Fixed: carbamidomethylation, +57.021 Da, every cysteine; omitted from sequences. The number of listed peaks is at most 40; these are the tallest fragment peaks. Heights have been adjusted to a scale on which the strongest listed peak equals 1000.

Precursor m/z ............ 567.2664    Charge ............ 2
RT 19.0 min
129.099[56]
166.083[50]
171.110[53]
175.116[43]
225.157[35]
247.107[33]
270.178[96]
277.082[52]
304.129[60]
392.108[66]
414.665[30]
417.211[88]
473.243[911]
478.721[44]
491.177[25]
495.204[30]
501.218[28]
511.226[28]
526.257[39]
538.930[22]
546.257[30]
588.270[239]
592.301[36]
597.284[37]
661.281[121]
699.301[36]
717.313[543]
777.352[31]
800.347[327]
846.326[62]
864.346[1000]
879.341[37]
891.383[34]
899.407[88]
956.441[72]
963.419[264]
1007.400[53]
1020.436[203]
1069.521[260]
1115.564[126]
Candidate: LGVM(+15.99)EDPSNR
P(correct): 0.99
Chemical formula: C45H76N14O18S
Calculated monoisotopic mass: 1132.5183 Da
Intensity explained: 81%
Backbone bonds with an ion: 7 of 9
Protein: Heat shock protein 83 (Gp93, Q9VAY2)
Position in protein: 492-501
Taxon: Drosophila melanogaster
Annotated peaks: {"b2": 171.110, "y1": 175.116, "int(VM(+15.99))": 247.107, "b3": 270.178, "int(M(+15.99)E)": 277.082, "int(GVM(+15.99))": 304.129, "int(M(+15.99)ED)": 392.108, "b4": 417.211, "y4": 473.243, "int(VM(+15.99)ED)": 491.177, "b5": 546.257, "y5": 588.270, "b6-CH4SO": 597.284, "b6": 661.281, "y6-H2O": 699.301, "y6": 717.313, "y7-CH4SO": 800.347, "y7-H2O": 846.326, "y7": 864.346, "y9-CH4SO": 956.441, "y8": 963.419, "y9": 1020.436}

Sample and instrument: Sample organism: Drosophila melanogaster. Sample conditions: strain: S2 cells; material: nuclear extract; extract: immunoprecipitation eluate. Peptides were produced with trypsin as the protease. MS instrument: Orbitrap Fusion Lumos.